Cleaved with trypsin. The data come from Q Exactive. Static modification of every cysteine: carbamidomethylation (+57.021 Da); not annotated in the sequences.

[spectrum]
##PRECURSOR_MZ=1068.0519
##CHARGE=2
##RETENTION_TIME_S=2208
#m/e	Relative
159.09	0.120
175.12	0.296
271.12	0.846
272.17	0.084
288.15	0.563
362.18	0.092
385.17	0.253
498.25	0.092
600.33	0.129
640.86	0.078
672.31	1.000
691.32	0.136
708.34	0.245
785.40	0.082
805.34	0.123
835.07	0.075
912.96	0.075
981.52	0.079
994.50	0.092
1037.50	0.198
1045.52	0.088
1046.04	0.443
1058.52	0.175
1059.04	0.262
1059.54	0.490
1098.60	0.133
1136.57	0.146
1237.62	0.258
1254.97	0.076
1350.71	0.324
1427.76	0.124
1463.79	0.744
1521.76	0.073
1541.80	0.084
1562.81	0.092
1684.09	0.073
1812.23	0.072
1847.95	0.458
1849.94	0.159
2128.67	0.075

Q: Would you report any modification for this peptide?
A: None.

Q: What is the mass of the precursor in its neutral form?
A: Mass (neutral) 2134.089 Da, computed as (m/z − 1.00728) × 2.

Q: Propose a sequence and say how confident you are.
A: MRPATDILTVTVENSQGFR [near certain]

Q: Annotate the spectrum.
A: 175.12: y1 | 271.12: b2-NH3 | 288.15: b2 | 362.18: y3-NH3 | 385.17: int PATD | 498.25: int PATDI | 600.33: b11++ | 640.86: b12-H2O++ | 672.31: b6 | 691.32: y6-NH3 | 708.34: y6 | 785.40: b7 | 981.52: b9-H2O | 1037.50: y9 | 1059.04: prec-H2O++ | 1059.54: prec-NH3++ | 1098.60: b10 | 1136.57: y10 | 1237.62: y11 | 1350.71: y12 | 1427.76: b13 | 1463.79: y13 | 1541.80: b14 | 1847.95: y17